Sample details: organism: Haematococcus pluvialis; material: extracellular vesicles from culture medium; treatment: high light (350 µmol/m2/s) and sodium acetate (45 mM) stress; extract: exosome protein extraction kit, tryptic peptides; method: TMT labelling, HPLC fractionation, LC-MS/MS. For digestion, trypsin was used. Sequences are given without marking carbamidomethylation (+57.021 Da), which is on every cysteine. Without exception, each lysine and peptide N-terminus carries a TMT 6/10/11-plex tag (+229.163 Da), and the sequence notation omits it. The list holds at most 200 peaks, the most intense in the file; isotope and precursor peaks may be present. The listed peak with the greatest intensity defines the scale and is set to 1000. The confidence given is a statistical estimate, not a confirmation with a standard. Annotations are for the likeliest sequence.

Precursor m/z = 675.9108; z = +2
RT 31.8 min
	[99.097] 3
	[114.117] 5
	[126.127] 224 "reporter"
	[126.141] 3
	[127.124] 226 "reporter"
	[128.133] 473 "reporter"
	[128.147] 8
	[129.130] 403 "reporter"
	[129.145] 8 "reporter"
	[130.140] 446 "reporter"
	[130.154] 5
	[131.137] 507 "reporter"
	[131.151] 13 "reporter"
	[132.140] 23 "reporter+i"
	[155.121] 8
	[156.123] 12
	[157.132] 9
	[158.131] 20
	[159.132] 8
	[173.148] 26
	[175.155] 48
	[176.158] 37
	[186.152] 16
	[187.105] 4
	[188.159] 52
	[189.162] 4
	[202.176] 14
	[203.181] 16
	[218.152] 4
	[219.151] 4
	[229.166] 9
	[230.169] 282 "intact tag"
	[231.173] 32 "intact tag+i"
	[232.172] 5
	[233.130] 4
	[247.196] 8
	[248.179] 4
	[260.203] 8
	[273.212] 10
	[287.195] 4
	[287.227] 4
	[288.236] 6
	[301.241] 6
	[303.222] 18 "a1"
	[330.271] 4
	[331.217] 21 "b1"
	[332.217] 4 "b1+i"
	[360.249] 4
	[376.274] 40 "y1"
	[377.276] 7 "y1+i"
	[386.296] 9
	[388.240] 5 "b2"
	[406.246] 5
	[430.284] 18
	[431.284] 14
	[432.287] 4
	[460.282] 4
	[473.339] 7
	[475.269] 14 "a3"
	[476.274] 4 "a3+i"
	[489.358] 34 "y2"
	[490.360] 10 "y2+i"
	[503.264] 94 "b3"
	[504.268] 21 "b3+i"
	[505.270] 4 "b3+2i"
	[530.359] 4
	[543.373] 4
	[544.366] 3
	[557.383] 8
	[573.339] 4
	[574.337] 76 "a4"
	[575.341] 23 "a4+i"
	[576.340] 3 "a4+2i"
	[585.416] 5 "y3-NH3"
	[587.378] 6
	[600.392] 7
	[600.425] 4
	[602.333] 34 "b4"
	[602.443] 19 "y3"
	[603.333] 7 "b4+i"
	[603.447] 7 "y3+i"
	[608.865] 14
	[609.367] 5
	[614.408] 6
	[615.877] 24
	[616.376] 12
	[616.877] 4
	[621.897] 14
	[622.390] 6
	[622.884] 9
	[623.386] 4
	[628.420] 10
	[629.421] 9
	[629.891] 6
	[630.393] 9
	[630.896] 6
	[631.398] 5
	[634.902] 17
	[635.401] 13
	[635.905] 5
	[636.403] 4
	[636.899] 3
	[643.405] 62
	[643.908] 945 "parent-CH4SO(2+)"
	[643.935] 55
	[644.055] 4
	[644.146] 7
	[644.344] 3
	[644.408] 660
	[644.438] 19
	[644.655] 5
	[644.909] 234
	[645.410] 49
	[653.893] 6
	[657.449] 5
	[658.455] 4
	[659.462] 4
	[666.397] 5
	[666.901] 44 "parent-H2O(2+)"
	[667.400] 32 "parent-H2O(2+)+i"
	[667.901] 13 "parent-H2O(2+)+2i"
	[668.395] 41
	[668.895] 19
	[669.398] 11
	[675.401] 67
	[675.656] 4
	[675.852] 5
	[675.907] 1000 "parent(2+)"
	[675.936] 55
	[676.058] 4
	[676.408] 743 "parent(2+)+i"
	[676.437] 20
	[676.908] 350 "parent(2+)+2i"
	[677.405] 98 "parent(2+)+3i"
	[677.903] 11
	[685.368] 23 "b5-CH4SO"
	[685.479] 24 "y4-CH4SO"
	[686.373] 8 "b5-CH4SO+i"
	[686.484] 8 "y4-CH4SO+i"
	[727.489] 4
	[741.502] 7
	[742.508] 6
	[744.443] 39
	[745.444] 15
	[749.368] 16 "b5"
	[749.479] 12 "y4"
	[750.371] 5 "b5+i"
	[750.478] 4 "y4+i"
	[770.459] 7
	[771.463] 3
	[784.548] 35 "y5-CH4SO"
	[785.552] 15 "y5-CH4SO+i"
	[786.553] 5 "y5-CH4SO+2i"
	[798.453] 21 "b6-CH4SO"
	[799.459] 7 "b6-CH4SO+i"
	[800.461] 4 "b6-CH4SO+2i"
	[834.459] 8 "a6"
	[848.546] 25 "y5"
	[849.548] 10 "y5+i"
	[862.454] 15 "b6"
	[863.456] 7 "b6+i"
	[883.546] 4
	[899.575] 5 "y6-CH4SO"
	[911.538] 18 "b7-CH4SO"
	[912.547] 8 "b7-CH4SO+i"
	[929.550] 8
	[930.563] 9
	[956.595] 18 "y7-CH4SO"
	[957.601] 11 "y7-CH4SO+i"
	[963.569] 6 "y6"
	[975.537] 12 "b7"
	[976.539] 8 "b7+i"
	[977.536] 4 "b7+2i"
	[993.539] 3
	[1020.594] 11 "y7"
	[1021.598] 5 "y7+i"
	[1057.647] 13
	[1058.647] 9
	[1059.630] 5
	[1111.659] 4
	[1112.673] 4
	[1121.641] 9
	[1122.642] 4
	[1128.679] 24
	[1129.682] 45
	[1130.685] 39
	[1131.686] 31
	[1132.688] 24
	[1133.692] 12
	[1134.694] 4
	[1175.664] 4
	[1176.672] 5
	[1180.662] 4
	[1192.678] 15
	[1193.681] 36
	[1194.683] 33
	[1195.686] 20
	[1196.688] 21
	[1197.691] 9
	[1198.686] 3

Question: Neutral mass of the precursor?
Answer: The neutral mass is 1349.807 Da, from (m/z − 1.00728) × 2.

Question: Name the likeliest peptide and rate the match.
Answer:
- TGDVM[Oxidation]ILK, probability 0.90

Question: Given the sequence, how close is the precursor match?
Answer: The computed m/z is 675.9070; the error is therefore +5.6 ppm.

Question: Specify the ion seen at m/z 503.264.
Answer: The peak at m/z 503.264 is assigned to b3, which represents the first 3 residues (TGD), charge 1+.